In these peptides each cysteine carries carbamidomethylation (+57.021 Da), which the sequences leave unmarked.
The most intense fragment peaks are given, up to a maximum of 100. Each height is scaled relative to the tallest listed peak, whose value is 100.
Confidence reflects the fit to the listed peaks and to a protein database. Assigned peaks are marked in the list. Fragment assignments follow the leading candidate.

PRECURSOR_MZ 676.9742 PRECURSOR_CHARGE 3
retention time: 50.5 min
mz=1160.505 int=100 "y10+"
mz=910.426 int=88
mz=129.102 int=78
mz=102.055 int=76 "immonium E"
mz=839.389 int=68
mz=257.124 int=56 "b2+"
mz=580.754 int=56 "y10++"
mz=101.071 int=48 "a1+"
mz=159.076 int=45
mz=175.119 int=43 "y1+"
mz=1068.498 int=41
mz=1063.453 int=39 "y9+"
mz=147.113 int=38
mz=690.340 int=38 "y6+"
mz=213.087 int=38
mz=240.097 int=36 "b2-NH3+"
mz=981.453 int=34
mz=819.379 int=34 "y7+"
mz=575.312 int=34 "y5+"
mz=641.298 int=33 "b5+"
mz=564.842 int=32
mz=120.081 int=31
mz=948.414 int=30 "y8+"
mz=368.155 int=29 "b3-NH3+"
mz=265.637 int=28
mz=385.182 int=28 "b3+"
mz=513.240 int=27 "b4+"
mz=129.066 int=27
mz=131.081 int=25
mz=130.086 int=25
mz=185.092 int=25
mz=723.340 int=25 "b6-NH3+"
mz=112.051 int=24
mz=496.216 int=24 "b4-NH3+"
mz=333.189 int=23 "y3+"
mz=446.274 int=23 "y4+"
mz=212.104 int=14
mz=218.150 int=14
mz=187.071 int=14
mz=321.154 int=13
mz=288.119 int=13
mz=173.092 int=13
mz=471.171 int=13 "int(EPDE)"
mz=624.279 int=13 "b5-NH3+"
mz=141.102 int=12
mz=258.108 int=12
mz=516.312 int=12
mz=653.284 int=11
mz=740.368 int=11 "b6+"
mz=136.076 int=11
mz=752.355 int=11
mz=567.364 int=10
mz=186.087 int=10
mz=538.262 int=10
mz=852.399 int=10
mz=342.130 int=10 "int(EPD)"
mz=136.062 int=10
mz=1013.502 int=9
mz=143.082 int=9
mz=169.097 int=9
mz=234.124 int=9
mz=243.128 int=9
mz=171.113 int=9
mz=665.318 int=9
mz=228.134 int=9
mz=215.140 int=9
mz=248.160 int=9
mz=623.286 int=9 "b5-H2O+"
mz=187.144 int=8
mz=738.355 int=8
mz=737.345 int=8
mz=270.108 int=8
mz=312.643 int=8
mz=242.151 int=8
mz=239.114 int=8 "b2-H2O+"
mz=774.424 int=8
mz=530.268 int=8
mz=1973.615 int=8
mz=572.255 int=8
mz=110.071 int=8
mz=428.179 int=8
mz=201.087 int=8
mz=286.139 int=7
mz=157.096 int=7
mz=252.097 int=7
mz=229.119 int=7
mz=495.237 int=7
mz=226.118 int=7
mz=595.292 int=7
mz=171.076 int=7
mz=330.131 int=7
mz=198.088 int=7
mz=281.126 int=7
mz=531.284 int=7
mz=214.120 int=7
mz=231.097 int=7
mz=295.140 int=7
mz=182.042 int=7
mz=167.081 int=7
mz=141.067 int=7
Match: QQQQQVEPDEEDELASR
P(correct): 99%
Precursor error: -1.2 ppm
Matched intensity: 42%
Cleavages seen: 14 of 16
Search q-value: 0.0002
Protein: Uncharacterized protein (D9Q98_003321, A0A9D4TTR9)
Residues: 194-210
Residues the ladder does not order: A15-S16

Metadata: Sample: Chlorella vulgaris. The proteins underwent trypsin digestion. Peptides were fragmented with HCD and the spectra were recorded on Q Exactive.